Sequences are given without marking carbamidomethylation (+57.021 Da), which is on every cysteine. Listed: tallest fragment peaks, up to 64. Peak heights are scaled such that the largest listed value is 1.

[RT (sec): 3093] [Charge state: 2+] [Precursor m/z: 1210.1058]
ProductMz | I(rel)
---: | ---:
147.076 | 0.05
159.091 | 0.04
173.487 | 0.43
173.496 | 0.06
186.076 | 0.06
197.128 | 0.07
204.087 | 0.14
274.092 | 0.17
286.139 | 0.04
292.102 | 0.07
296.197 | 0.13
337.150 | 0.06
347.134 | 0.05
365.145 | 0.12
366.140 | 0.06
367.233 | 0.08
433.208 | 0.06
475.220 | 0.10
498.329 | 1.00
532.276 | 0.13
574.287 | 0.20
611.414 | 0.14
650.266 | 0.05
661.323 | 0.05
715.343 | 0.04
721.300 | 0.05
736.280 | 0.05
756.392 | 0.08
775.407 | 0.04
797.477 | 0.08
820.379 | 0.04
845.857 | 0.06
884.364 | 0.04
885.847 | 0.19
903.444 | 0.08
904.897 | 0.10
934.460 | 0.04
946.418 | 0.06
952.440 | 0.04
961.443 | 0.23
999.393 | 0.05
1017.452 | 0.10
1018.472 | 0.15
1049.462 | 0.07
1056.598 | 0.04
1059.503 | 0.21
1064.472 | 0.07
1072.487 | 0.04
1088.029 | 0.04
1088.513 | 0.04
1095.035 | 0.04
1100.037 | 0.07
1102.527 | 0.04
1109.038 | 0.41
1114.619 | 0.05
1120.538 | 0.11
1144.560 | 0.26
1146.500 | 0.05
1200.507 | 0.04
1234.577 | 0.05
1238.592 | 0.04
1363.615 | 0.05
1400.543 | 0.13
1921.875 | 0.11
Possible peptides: {"TFSHELSDFGLESTAGEIPVVAI": "90%"}
Modifications: none; Chemical formula: C109H167N25O37; Precursor error: +0.7 ppm; Intensity explained: 47%; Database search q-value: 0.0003; Protein match: Protein disulfide-isomerase A3 (PDIA3, P30101); Protein positions: 306-328; Organism: Homo sapiens; Cleavage: one end was not made by the enzyme; Order taken from the database: T1-L6, S7-F9, G10-L11, S13-A15, G16-E17, P19-V20
What each peak is: 197.13: int. PV | 296.20: int. PVV | 367.23: int. PVVA | 433.21: int. DFGL | 498.33: y5 | 611.41: y6 | 715.34: b6 | 797.48: y8 | 904.90: b17++ | 952.44: b18-H2O++ | 961.44: b18++ | 1056.60: y11 | 1059.50: b20++ | 1064.47: b9 | 1100.04: b21-H2O++ | 1109.04: b21++ | 1144.56: b22++ | 1234.58: b11 | 1363.62: b12 | 1921.88: b18

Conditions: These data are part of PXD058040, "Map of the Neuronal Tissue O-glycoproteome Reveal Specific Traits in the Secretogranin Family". The sample under study is from Homo sapiens. Sample details: strain: SH-SY5Y; material: conditioned culture medium (secretome); genotype: wild type; medium: serum-free RPMI. The digestion used trypsin. Instrument: Orbitrap Fusion, HCD.